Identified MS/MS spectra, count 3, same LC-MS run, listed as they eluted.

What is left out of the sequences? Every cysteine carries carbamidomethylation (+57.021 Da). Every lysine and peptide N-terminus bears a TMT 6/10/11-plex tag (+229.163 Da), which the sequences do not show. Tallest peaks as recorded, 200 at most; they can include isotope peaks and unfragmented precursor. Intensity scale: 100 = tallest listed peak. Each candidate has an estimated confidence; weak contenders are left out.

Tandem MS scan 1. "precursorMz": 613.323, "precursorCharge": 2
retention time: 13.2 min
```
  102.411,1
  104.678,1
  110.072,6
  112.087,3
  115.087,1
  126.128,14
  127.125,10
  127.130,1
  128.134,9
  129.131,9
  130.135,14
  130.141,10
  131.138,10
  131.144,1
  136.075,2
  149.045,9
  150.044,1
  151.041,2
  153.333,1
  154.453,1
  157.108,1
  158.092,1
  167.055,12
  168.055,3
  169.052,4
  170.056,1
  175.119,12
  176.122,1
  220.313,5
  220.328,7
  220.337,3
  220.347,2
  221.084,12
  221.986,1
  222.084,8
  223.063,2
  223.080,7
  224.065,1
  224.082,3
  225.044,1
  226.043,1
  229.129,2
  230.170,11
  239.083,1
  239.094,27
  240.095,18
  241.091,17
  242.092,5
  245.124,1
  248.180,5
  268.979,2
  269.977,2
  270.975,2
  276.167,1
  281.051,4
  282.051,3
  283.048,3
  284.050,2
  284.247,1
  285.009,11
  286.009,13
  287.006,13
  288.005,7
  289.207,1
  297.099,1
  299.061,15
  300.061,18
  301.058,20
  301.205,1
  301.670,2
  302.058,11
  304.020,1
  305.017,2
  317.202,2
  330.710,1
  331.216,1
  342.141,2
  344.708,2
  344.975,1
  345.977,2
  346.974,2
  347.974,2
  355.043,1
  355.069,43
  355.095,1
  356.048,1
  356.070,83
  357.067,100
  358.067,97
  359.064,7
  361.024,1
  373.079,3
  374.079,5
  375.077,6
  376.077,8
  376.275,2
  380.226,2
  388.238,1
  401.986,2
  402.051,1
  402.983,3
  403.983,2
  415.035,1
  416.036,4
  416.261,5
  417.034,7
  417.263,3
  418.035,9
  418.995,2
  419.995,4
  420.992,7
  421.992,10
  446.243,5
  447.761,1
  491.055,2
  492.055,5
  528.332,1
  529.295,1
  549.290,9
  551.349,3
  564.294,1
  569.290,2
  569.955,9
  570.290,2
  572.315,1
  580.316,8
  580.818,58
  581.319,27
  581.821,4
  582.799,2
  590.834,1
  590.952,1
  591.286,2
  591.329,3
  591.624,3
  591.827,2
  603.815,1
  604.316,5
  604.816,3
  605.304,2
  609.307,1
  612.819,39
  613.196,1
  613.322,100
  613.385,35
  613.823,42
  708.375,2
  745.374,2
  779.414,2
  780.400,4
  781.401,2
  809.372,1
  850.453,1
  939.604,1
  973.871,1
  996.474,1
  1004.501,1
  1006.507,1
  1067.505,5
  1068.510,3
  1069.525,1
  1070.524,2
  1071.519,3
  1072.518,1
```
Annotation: 175.119 = y(1)+ +R; 780.400 = y(7)+; 331.216 = b(1)+ +T; 446.243 = b(2)+ +D; 609.307 = b(3)+ +Y; 708.375 = b(4)+ +V; 779.414 = b(5)+ +A; 850.453 = b(6)+ +A; 157.108 = y(1)-H2O+; 158.092 = y(1)-NH3+; 245.124 = y(2)-NH3+; 604.316 = prec-H2O++; 613.322 = prec++; 112.087 = imm R-NH3; 136.075 = imm Y; 230.170 = cleaved tag; 126.128 = reporter; 127.125 = reporter; 127.130 = reporter; 128.134 = reporter; 129.131 = reporter; 130.135 = reporter; 130.141 = reporter; 131.138 = reporter; 131.144 = reporter; 176.122 = y(1)+ isotope; 604.816 = prec-H2O++ isotope; 613.823 = prec++ isotope; 781.401 = y(7)+ isotope
Best hit: TDYVAANSR [90%]
Modified residues: only the fixed ones | Calculated monoisotopic mass: 1224.6302 Da | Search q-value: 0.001 | Residues the ladder does not order: N7-S8

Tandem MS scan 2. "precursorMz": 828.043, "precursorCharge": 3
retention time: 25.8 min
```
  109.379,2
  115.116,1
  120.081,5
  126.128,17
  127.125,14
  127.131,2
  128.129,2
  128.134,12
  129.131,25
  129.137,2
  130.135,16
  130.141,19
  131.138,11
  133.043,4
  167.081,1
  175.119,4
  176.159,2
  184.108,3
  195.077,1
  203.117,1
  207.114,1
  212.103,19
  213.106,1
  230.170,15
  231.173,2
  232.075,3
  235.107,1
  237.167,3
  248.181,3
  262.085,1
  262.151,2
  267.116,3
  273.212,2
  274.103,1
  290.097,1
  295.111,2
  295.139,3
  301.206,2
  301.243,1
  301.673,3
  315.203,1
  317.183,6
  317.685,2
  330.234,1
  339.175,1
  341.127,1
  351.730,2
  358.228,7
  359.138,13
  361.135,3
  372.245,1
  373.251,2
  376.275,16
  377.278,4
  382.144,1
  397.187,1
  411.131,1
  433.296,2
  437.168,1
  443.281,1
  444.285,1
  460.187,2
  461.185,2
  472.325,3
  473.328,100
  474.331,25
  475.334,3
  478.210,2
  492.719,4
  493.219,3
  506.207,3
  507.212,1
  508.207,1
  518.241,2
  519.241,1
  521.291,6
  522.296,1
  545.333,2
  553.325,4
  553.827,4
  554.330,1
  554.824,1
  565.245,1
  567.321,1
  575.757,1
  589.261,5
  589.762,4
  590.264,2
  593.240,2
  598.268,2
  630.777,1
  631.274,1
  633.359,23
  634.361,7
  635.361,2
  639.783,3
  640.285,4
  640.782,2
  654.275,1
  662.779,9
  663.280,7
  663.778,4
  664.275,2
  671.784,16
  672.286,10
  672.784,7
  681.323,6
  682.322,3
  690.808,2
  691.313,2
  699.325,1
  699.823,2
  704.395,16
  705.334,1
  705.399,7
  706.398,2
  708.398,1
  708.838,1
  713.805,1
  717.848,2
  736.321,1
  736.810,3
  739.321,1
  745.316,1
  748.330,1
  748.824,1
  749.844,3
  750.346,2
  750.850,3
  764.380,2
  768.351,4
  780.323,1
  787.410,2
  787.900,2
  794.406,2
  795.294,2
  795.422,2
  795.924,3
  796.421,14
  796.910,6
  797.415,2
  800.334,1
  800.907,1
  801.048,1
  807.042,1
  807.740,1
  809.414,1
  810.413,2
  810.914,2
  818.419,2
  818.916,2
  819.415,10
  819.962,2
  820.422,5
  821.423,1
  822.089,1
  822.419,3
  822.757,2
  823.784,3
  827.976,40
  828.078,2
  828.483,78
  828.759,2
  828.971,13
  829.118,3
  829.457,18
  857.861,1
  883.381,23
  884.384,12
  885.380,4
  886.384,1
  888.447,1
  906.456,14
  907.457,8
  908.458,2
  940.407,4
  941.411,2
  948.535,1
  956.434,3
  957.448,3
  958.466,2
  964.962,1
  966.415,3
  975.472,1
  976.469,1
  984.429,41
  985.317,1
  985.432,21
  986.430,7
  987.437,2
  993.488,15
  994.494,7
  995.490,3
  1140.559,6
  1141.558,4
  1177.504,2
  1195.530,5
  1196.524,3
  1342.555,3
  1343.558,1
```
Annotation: 376.275 = y(1)+ +K; 473.328 = y(2)+ +P; 237.167 = y(2)++; 633.359 = y(3)+ +C; 317.183 = y(3)++; 704.395 = y(4)+ +A; 819.415 = y(5)+ +D; 906.456 = y(6)+ +S; 993.488 = y(7)+ +S; 1140.559 = y(8)+ +F; 749.844 = y(11)++ +PNM(ox); 358.228 = b(1)+ +Q; 521.291 = b(2)+ +Y; 681.323 = b(3)+ +C; 768.351 = b(4)+ +S; 883.381 = b(5)+ +D; 984.429 = b(6)+ +T; 1195.530 = b(8)+ +PN; 1342.555 = b(9)+ +M(ox); 888.447 = y(6)-H2O+; 975.472 = y(7)-H2O+; 717.848 = y(11)-CH4SO++; 966.415 = b(6)-H2O+; 1177.504 = b(8)-H2O+; 330.234 = a(1)+; 956.434 = a(6)+; 184.108 = int. PN-CO; 207.114 = int. FS-CO; 212.103 = int. PN; 232.075 = int. AC; 235.107 = int. FS; 262.085 = int. NM(ox); 267.116 = int. M(ox)F-CO; 274.103 = int. SDA; 290.097 = int. SSD; 295.111 = int. M(ox)F; 359.138 = int. PNM(ox); 361.135 = int. SSDA; 382.144 = int. M(ox)FS; 411.131 = int. YCS; 437.168 = int. FSSD; 460.187 = int. TPNM(ox); 506.207 = int. PNM(ox)F; 593.240 = int. PNM(ox)FS; 120.081 = imm F; 133.043 = imm C(cam); 230.170 = cleaved tag; 126.128 = reporter; 127.125 = reporter; 127.131 = reporter; 128.129 = reporter; 128.134 = reporter; 129.131 = reporter; 129.137 = reporter; 130.135 = reporter; 130.141 = reporter; 131.138 = reporter; 213.106 = int. PN isotope; 231.173 = cleaved tag isotope; 317.685 = y(3)++ isotope; 377.278 = y(1)+ isotope; 474.331 = y(2)+ isotope; 475.334 = y(2)+ 2nd isotope; 507.212 = int. PNM(ox)F isotope; 522.296 = b(2)+ isotope; 634.361 = y(3)+ isotope; 635.361 = y(3)+ 2nd isotope; 682.322 = b(3)+ isotope; 705.399 = y(4)+ isotope; 706.398 = y(4)+ 2nd isotope; 750.346 = y(11)++ isotope; 750.850 = y(11)++ 2nd isotope; 820.422 = y(5)+ isotope; 821.423 = y(5)+ 2nd isotope; 884.384 = b(5)+ isotope; 885.380 = b(5)+ 2nd isotope; 886.384 = b(5)+ 3rd isotope; 907.457 = y(6)+ isotope; 908.458 = y(6)+ 2nd isotope; 976.469 = y(7)-H2O+ isotope; 985.432 = b(6)+ isotope; 986.430 = b(6)+ 2nd isotope; 987.437 = b(6)+ 3rd isotope; 994.494 = y(7)+ isotope; 995.490 = y(7)+ 2nd isotope; 1141.558 = y(8)+ isotope; 1196.524 = b(8)+ isotope; 1343.558 = b(9)+ isotope
Best hit: QYCSDTPNM(ox)FSSDACPK [99%]
Modified residues: oxidation on M9 | Calculated monoisotopic mass: 2481.1016 Da | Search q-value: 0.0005 | Residues the ladder does not order: P7-N8

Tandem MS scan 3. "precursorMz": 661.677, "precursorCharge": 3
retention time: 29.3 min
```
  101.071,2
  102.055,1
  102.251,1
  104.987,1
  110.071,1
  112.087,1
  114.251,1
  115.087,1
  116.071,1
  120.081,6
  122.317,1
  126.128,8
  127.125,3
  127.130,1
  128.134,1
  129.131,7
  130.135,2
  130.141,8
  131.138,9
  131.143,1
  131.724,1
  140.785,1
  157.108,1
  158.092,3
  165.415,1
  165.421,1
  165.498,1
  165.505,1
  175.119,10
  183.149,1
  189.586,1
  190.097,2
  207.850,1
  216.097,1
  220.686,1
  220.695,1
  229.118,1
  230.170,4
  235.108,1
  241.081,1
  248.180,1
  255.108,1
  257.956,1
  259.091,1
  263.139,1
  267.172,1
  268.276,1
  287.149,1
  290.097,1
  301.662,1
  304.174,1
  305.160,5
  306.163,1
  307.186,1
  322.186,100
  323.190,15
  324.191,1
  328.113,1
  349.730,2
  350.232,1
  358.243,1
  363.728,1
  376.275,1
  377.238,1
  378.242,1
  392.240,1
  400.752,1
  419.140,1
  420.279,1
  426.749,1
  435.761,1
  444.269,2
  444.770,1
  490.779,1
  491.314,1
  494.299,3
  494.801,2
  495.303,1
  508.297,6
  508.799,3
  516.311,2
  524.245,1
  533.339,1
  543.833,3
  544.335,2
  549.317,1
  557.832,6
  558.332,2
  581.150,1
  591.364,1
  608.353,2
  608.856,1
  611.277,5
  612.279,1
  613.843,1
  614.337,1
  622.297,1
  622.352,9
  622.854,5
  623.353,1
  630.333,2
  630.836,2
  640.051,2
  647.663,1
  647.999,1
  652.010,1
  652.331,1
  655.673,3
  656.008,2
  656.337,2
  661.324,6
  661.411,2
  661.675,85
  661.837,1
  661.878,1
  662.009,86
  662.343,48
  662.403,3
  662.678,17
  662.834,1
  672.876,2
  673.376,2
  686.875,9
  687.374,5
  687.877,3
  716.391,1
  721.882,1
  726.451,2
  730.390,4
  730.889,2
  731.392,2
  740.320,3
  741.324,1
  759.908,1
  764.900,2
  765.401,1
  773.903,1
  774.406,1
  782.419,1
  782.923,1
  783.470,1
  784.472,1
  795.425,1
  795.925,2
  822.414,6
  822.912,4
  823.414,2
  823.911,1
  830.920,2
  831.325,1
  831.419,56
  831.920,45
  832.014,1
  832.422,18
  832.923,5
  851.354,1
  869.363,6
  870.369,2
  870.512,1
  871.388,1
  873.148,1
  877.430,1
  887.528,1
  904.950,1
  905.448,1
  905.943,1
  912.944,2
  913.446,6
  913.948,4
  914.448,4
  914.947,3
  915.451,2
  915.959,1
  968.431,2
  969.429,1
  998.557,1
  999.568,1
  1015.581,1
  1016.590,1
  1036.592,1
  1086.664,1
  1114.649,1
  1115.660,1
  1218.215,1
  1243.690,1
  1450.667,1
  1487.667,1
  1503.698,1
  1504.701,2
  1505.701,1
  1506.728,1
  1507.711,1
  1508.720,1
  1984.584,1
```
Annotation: 175.119 = y(1)+ +R; 322.186 = y(2)+ +F; 524.245 = y(4)+ +SD; 611.277 = y(5)+ +S; 740.320 = y(6)+ +E; 869.363 = y(7)+ +E; 968.431 = y(8)+ +V; 1450.667 = y(13)+; 377.238 = b(1)+ +F; 533.339 = b(2)+ +R; 267.172 = b(2)++; 400.752 = b(5)++ +PIG; 887.528 = b(6)+ +S; 444.269 = b(6)++; 1015.581 = b(7)+ +Q; 508.297 = b(7)++; 1114.649 = b(8)+ +V; 557.832 = b(8)++; 1243.690 = b(9)+ +E; 622.352 = b(9)++; 686.875 = b(10)++ +E; 730.390 = b(11)++ +S; 773.903 = b(12)++ +S; 831.419 = b(13)++ +D; 904.950 = b(14)++ +F; 157.108 = y(1)-H2O+; 158.092 = y(1)-NH3+; 304.174 = y(2)-H2O+; 305.160 = y(2)-NH3+; 851.354 = y(7)-H2O+; 516.311 = b(2)-NH3+; 307.186 = b(3)-NH3++; 726.451 = b(4)-NH3+; 363.728 = b(4)-NH3++; 783.470 = b(5)-NH3+; 392.240 = b(5)-NH3++; 998.557 = b(7)-NH3+; 549.317 = b(8)-NH3++; 613.843 = b(9)-NH3++; 721.882 = b(11)-NH3++; 764.900 = b(12)-H2O++; 822.414 = b(13)-H2O++; 1086.664 = a(8)+; 655.673 = prec-H2O+++; 661.675 = prec+++; 216.097 = int. SQ; 229.118 = int. VE; 241.081 = int. EE-H2O; 259.091 = int. EE; 290.097 = int. SSD; 419.140 = int. ESSD; 101.071 = imm Q; 102.055 = imm E; 112.087 = imm R-NH3; 120.081 = imm F; 230.170 = cleaved tag; 126.128 = reporter; 127.125 = reporter; 127.130 = reporter; 128.134 = reporter; 129.131 = reporter; 130.135 = reporter; 130.141 = reporter; 131.138 = reporter; 131.143 = reporter; 306.163 = y(2)-NH3+ isotope; 323.190 = y(2)+ isotope; 324.191 = y(2)+ 2nd isotope; 444.770 = b(6)++ isotope; 508.799 = b(7)++ isotope; 558.332 = b(8)++ isotope; 612.279 = y(5)+ isotope; 622.854 = b(9)++ isotope; 623.353 = b(9)++ 2nd isotope; 656.008 = prec-H2O+++ isotope; 656.337 = prec-H2O+++ 2nd isotope; 662.009 = prec+++ isotope; 662.343 = prec+++ 2nd isotope; 662.678 = prec+++ 3rd isotope; 687.374 = b(10)++ isotope; 687.877 = b(10)++ 2nd isotope; 730.889 = b(11)++ isotope; 731.392 = b(11)++ 2nd isotope; 741.324 = y(6)+ isotope; 765.401 = b(12)-H2O++ isotope; 774.406 = b(12)++ isotope; 784.472 = b(5)-NH3+ isotope; 822.912 = b(13)-H2O++ isotope; 823.414 = b(13)-H2O++ 2nd isotope; 823.911 = b(13)-H2O++ 3rd isotope; 831.920 = b(13)++ isotope; 832.422 = b(13)++ 2nd isotope; 832.923 = b(13)++ 3rd isotope; 870.369 = y(7)+ isotope; 905.448 = b(14)++ isotope; 905.943 = b(14)++ 2nd isotope; 969.429 = y(8)+ isotope; 999.568 = b(7)-NH3+ isotope; 1016.590 = b(7)+ isotope; 1115.660 = b(8)+ isotope
Best hit: FRPIGSQVEESSDFR [99%]
Modified residues: only the fixed ones | Calculated monoisotopic mass: 1982.0060 Da | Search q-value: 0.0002 | Residues the ladder does not order: P3-G5

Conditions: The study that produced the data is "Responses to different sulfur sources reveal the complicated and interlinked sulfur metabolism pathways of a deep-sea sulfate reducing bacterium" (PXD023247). The sample originates from Oceanidesulfovibrio marinus. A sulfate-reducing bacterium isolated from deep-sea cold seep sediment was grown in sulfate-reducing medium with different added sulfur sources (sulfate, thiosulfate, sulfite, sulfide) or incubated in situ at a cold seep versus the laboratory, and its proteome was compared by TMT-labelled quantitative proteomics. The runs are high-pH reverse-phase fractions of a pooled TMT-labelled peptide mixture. The sample: run type: fraction series; strain: CS1; material: cells. Protein cleavage by trypsin. Note that the data were acquired on Q Exactive Plus with HCD fragmentation.